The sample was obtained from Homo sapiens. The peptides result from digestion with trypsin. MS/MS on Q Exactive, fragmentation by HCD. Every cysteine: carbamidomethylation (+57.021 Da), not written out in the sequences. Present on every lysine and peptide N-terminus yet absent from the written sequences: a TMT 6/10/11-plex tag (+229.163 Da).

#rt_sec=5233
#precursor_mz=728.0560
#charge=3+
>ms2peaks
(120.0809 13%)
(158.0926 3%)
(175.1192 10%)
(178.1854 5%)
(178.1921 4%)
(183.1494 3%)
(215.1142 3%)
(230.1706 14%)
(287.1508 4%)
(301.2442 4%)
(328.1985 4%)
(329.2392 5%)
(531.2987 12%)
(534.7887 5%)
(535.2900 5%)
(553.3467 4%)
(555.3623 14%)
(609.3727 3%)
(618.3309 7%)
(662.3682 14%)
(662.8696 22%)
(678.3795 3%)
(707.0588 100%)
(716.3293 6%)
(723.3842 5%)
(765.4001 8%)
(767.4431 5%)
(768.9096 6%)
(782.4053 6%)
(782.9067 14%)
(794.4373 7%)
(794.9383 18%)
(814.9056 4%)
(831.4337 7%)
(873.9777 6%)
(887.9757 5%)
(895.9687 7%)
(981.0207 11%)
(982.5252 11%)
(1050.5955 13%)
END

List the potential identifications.
VSDSFFRPSVM[+15.9949]EPILGR (prob. 99%)

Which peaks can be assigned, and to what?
[(120.0809, "imm. F"), (158.0926, "y1-NH3"), (175.1192, "y1"), (215.1142, "y2-NH3"), (230.1706, "tag ion"), (301.2442, "a1"), (328.1985, "y3-NH3"), (329.2392, "b1"), (531.2987, "b3"), (534.7887, "b7(2+)"), (535.2900, "b7(2+) M+1"), (555.3623, "y5"), (618.3309, "b4"), (765.4001, "b5"), (767.4431, "y7-CH4SO"), (831.4337, "y7"), (1050.5955, "y10-CH4SO")]

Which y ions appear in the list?
y1, y5 and y7.

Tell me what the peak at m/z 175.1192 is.
Identity of m/z 175.1192: y1 - the last residue (R), charge 1+.

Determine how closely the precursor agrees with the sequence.
Using the theoretical m/z of 728.0558, one obtains an error of +0.3 ppm.